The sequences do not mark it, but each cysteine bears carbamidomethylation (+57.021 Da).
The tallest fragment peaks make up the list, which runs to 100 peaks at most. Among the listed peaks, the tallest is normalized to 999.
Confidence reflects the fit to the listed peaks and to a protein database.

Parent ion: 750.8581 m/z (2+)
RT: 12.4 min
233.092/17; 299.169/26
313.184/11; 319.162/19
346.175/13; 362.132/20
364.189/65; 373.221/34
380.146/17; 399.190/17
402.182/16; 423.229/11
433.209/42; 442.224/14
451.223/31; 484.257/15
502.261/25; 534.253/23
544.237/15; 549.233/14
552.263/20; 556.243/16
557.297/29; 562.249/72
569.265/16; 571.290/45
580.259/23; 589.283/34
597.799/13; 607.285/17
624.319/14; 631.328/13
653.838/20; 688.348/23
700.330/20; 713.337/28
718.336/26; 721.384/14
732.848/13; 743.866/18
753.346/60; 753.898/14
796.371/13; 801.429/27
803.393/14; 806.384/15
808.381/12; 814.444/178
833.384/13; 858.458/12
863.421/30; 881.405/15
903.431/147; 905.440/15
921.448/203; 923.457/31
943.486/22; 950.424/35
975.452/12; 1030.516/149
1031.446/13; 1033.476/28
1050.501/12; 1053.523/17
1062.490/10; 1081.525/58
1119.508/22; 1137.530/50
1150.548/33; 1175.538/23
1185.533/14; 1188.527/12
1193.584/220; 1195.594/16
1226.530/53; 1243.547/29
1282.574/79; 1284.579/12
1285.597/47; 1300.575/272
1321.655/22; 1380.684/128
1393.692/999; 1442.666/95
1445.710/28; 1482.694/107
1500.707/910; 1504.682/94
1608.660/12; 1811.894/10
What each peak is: precursor 1500.71, y10 1300.58, y7 921.45, y7-H2O 903.43, y10-H2O 1282.57, b5-H2O 562.25, b3 364.19, b9 1081.53, y9 1137.53, b4-H2O 433.21, internal PFK 373.22, b4 451.22, y8-NH3 1033.48, b5 580.26, y9-H2O 1119.51, a5 552.26, internal YSE 380.15, a9 1053.52, y3-H2O 402.18, y9++ 569.27, b7-H2O 806.38, y4 549.23, b3-H2O 346.18, y8 1050.50
Proposed sequence: SLYSEPFKECP[Oxidation]K (prob. 0.75); or other (prob. 0.25)
Neutral mass: 1499.702 Da

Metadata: Organism of origin: Mus musculus. Recorded for this sample: extract: BONCAT-labelled protein enrichment (DBCO beads). Digestion: trypsin. Source instrument: timsTOF Pro.